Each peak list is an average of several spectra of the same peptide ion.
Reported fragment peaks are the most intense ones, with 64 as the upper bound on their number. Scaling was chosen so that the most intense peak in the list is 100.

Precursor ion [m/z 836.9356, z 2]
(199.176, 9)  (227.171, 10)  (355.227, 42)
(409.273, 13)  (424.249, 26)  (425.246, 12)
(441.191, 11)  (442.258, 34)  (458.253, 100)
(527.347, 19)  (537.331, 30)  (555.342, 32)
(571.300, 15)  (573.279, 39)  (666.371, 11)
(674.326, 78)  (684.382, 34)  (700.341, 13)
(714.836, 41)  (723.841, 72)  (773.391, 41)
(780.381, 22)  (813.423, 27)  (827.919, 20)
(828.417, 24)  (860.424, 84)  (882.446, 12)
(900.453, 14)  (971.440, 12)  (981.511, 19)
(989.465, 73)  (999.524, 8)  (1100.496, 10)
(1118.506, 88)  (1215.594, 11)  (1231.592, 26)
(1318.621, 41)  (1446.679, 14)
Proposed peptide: ILQSLEESVTDPDVK
Conf.: near certain, 99%
Formula: C72H121N17O28; Matched intensity: 95%
Explained peaks:
ion	m/z
y4	458.253
y5	573.279
y6	674.326
y7	773.391
y8	860.424
y9	989.465
y10	1118.506
y11	1231.592
y12	1318.621
y13	1446.679
y13^2+	723.841
y14^2+	780.381
b2	227.171
b3	355.227
b4	442.258
b5	555.342
b6	684.382
b7	813.423
b8	900.453
b9	999.524
b11	1215.594
y10-H2O	1100.496
y13-H2O^2+	714.836
b4-H2O	424.249
b5-H2O	537.331
b6-H2O	666.371
b8-H2O	882.446
b9-H2O	981.511
a2	199.176
a5	527.347
precursor-H2O^2+	827.919
precursor-NH3^2+	828.417
b4-H2O 13C	425.246

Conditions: Sample source (organism): Zea mays. How were the ions fragmented? By CID.